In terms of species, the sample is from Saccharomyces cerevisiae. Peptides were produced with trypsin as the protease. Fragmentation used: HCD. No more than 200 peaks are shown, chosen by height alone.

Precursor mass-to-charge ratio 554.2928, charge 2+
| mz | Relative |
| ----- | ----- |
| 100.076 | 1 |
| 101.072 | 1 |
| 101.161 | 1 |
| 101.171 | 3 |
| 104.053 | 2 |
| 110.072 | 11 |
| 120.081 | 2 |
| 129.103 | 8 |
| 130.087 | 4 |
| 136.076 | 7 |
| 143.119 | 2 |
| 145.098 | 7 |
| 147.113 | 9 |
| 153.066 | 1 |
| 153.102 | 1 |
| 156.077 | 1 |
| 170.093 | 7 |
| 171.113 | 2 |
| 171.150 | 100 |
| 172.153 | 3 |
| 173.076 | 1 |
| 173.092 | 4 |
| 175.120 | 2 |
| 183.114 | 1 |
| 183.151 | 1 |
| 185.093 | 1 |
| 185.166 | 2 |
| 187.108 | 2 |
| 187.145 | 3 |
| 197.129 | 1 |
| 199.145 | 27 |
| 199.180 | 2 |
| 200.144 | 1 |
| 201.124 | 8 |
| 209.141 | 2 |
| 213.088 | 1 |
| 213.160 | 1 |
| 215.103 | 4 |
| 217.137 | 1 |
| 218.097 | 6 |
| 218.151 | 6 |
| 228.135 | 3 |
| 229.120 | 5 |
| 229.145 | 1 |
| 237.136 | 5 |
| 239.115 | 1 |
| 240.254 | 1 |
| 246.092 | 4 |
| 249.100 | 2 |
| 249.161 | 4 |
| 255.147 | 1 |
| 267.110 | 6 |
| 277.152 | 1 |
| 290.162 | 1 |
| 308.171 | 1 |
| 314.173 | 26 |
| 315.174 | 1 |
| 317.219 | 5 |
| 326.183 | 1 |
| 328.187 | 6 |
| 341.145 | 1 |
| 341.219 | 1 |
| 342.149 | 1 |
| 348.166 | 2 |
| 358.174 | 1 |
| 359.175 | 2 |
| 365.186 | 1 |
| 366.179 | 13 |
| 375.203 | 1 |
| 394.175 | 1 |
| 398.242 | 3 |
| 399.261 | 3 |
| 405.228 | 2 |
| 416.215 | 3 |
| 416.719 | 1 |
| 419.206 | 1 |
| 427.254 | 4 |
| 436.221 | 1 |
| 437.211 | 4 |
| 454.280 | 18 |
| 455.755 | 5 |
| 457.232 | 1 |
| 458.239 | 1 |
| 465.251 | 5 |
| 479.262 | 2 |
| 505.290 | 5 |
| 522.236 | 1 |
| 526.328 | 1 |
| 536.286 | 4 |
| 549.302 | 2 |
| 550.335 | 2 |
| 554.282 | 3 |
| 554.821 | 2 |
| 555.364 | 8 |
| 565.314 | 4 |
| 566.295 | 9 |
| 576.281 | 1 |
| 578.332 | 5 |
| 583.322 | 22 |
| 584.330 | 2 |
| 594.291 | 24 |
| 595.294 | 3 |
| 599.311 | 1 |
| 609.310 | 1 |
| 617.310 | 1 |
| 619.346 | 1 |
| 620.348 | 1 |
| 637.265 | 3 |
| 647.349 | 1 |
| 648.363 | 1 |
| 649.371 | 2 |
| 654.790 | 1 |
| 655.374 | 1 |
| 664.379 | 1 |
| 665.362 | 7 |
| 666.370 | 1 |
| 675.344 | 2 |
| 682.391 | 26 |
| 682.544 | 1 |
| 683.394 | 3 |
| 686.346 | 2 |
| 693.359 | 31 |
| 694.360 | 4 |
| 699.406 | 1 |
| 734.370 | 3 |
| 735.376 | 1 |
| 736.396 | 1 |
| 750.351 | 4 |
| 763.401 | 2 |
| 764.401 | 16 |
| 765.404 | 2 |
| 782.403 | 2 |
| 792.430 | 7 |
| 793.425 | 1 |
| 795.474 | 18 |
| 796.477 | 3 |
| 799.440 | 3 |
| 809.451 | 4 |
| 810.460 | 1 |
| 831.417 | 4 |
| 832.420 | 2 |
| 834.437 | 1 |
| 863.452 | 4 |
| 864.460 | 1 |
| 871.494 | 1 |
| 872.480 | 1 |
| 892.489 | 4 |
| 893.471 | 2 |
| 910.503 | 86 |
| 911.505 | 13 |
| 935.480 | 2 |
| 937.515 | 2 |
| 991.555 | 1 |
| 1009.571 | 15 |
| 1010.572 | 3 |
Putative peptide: TATADVLAM(+15.99)AK [0.90]
Modified residues: oxidation on M9
Formula: C46H82N12O17S
Theoretical neutral mass: 1106.5642 Da
Backbone bonds with an ion: 9 of 10
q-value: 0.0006
Protein: Cytochrome b-c1 complex subunit Rieske, mitochondrial (RIP1, P08067)
Location: 83-93
Neutral mass: 1106.571 Da
Specificity: one end was not made by the enzyme
Order not shown by the fragments: T1-A2
Labelled peaks: y1 (147.11); y2-NH3 (201.12); y1-H2O (129.10); a2 (145.10); y2 (218.15); y1-NH3 (130.09); b2 (173.09); y7 (763.40); Imm-M (104.05); y9 (935.48); y5 (549.30); y6 (648.36); y7-CH4SO (699.41); y8 (834.44); y4 (436.22); y3 (365.19)